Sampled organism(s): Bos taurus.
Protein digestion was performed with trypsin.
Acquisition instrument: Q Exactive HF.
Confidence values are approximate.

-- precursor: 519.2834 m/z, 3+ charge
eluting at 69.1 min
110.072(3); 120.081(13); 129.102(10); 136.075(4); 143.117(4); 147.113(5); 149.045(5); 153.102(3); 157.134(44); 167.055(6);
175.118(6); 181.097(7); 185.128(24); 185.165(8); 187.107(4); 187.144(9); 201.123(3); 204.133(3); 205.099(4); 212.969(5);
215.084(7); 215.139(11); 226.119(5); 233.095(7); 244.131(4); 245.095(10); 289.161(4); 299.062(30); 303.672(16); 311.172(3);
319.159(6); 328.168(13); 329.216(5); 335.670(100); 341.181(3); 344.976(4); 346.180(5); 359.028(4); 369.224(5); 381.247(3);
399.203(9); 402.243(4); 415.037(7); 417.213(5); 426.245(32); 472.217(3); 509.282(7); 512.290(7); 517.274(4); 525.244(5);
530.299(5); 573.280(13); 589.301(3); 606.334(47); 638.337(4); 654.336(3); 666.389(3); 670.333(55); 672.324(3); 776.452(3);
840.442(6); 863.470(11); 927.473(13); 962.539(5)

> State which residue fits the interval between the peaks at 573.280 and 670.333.
The distance between the peaks is 97.053, which fits the residue mass of proline (P), 97.053.

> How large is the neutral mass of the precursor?
Neutral mass = 3 × (m/z − 1.00728) = 1554.828 Da.

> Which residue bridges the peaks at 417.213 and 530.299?
The observed gap, 113.086, agrees with the residue mass of leucine or isoleucine (L/I), 113.084.

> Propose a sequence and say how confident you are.
AIMTLVSGIPM[+15.9949]GPPR - 99%

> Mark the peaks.
175.118 is y1, 369.224 is y3, 426.245 is y4, 573.280 is y5, 670.333 is y6, 335.670 is y6++, 840.442 is y8, 927.473 is y9, 185.128 is b2, 417.213 is b4, 530.299 is b5, 509.282 is y5-CH4SO, 606.334 is y6-CH4SO, 303.672 is y6-CH4SO++, 863.470 is y9-CH4SO, 962.539 is y10-CH4SO, 399.203 is b4-H2O, 512.290 is b5-H2O, 157.134 is a2, 187.107 is internal VS, 187.144 is internal TL-CO, 205.099 is internal MT-CO, 215.084 is internal MT-H2O, 215.139 is internal TL, 226.119 is internal VSG-H2O, 233.095 is internal MT, 244.131 is internal VSG, 245.095 is internal PM[+15.9949], 328.168 is internal IMT-H2O, 346.180 is internal IMT

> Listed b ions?
b2, b4 and b5.

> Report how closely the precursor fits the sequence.
The error is +1.4 ppm, given a calculated m/z of 519.2827.

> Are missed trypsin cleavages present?
None present.